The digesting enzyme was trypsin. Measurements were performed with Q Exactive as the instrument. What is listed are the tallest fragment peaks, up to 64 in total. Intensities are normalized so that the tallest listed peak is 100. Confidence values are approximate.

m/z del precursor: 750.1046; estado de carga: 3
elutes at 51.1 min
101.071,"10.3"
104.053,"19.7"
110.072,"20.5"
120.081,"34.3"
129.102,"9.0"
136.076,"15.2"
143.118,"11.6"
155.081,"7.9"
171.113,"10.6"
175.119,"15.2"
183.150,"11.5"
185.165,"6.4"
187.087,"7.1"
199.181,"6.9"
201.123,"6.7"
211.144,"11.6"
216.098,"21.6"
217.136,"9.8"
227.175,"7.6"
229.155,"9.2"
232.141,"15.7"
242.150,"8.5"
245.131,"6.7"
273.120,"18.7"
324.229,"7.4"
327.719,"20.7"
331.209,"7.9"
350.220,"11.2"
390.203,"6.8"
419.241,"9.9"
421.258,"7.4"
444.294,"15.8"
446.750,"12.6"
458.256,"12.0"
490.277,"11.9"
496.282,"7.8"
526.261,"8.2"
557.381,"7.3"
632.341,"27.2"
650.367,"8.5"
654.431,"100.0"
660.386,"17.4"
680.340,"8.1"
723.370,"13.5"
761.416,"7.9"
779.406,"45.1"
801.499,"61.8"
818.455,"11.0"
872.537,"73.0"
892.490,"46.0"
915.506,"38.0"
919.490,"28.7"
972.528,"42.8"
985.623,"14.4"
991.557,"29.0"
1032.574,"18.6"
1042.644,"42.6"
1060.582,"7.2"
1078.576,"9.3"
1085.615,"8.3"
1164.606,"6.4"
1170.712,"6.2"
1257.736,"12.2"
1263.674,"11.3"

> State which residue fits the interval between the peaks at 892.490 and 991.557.
Gap 99.067: valine (V), residue mass 99.068.

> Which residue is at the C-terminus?
Arginine (R).

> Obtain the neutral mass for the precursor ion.
Mass (neutral) 2247.292 Da, computed as (m/z − 1.00728) × 3.

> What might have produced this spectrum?
VLHATQELVSQGLAFPILVGR
Reliability: 0.99
Not ruled out: none close

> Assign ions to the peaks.
- 101.071: Imm-Q
- 110.072: Imm-H
- 120.081: Imm-F
- 143.118: internal-GL-28
- 171.113: internal-GL
- 175.119: y1
- 183.150: internal-PI-28
- 185.165: a2
- 199.181: internal-IL-28
- 211.144: internal-PI
- 216.098: internal-SQ
- 217.136: internal-FP-28
- 227.175: internal-IL
- 232.141: y2
- 242.150: internal-GLA
- 245.131: internal-FP
- 273.120: internal-SQG
- 324.229: internal-PIL
- 327.719: y6^2+
- 331.209: y3
- 350.220: b3
- 390.203: b7^2+
- 421.258: b4
- 444.294: y4
- 446.750: b8^2+
- 496.282: b9^2+
- 557.381: y5
- 632.341: b12^2+
- 650.367: b6
- 654.431: y6
- 779.406: b7
- 801.499: y7
- 872.537: y8
- 892.490: b8
- 985.623: y9
- 991.557: b9
- 1042.644: y10
- 1060.582: b10-18
- 1170.712: y11
- 1257.736: y12
- 1263.674: b12